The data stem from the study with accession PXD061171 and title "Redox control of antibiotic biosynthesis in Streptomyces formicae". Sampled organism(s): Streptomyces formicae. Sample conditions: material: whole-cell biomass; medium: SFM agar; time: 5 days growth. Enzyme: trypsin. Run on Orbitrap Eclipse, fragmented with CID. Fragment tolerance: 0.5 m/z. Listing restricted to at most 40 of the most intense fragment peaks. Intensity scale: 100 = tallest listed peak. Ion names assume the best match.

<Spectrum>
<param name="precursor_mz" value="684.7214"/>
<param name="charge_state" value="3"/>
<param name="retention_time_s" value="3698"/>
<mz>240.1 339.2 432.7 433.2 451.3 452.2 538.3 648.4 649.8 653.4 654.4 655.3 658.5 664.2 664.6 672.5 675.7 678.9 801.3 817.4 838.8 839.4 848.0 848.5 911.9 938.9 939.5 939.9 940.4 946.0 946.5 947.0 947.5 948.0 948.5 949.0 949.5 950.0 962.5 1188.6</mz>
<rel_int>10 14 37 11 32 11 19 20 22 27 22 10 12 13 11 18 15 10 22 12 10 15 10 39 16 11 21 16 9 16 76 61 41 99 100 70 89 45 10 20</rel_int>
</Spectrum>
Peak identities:
- 432.7: y4²⁺
- 675.7: y8²⁺
- 817.4: y11²⁺
- 1188.6: b8
- 939.5: b11²⁺
- 962.5: y5-NH3
- 678.9: precursor-H2O³⁺
Candidate: (+304.21)-NVQGLAWDEQK(+304.21)R, probability 90%
Mods: a TMTpro tag on the N-terminus and a TMTpro tag on K11
Formula: C78[13C]14H148N22[15N]4O26
Theoretical neutral mass: 2051.1409 Da
Share of listed intensity explained: 11%
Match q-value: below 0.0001
Protein: Glucose/Sorbosone dehydrogenase domain-containing protein (KY5_5667c, A0A291QGX3)
Position in protein: 234-245
Protein's organism: Streptomyces formicae